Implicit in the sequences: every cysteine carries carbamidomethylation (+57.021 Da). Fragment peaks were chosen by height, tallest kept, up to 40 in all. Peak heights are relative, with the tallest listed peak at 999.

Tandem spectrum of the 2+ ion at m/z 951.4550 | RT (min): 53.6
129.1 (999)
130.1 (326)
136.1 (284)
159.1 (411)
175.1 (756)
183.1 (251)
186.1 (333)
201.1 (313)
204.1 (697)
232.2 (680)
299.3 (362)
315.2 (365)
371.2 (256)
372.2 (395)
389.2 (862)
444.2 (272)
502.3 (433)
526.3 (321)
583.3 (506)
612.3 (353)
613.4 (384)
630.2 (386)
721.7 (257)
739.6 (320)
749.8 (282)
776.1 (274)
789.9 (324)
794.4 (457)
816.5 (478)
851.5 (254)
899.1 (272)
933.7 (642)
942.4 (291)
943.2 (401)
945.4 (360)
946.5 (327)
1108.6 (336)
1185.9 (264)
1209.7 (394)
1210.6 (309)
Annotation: y2 (204.1), y4 (389.2), y5 (502.3), y6 (630.2), y8 (816.5), y9 (945.4), y10 (1108.6), y11 (1209.7), b7 (794.4), y1-H2O (129.1), y2-H2O (186.1), y4-H2O (371.2), y6-H2O (612.3), b7-H2O (776.1), p-H2O 2+ (942.4), immonium Y (136.1), immonium W (159.1), y11 isotope (1210.6)
Ranked matches:
* KSGSWFTYEGEQLGQGK	99%
Mods: none | Theoretical neutral mass: 1900.8955 Da | Mass error: -0.0 ppm | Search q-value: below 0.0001 | From protein: Protein RecA (recA, Q59560) | Protein's organism: Mycolicibacterium smegmatis | Observed mass: 1900.895 Da | Residues whose order the peaks leave open: K1-F6, G10-E11, G14-Q15, G16-K17

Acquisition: Species sampled: Mycolicibacterium smegmatis. Conditions of this sample: material: whole cells; medium: Middlebrook 7H9; time: mid-exponential phase (OD600 0.8); genotype: wild type. Proteolytic enzyme: trypsin. MS/MS acquired on Orbitrap Fusion. Low-resolution MS/MS; allow 0.5 m/z on fragment masses.